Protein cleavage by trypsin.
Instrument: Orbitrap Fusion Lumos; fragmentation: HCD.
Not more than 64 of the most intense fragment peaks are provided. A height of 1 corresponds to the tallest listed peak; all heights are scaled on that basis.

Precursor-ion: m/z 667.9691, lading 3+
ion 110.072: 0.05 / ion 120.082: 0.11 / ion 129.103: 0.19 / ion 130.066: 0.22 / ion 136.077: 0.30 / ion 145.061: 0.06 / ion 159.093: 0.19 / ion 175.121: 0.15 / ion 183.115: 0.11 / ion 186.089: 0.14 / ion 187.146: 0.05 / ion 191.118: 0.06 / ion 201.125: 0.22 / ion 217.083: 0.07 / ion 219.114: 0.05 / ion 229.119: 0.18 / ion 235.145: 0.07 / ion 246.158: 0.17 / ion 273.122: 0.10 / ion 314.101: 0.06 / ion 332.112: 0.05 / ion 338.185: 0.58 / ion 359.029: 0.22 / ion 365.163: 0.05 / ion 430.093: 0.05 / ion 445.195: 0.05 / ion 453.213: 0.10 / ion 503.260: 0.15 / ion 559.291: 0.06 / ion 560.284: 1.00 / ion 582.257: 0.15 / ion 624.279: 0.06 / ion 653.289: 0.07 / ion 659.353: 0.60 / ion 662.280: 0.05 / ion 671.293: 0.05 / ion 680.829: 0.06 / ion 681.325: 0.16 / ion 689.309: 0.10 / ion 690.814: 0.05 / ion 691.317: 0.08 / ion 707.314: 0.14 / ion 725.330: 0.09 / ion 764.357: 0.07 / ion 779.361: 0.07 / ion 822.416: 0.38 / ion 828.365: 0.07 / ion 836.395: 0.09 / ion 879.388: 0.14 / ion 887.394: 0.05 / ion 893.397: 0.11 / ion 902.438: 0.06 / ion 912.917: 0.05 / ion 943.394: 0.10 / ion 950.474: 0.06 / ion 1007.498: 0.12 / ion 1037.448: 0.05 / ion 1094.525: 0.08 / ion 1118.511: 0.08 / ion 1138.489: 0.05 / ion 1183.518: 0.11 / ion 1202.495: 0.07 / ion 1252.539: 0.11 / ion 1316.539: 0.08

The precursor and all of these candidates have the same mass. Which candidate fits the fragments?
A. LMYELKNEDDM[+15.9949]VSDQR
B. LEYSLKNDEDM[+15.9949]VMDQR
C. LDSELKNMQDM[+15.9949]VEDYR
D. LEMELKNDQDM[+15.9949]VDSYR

Choose C, LDSELKNMQDM[+15.9949]VEDYR.

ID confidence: 98%
Fragment annotation:
  136.077 immonium Y
  175.121 y1
  201.125 a2
  229.119 b2
  314.101 internal DSE-H2O
  332.112 internal DSE
  338.185 y2
  445.195 b4
  453.213 y3
  582.257 y4
  681.325 y5
  779.361 y12 2+
  828.365 y6
  879.388 y7-CH4SO
  887.394 y14 2+
  943.394 y7
  1138.489 y9-CH4SO
  1202.495 y9
  1252.539 y10-CH4SO
  1316.539 y10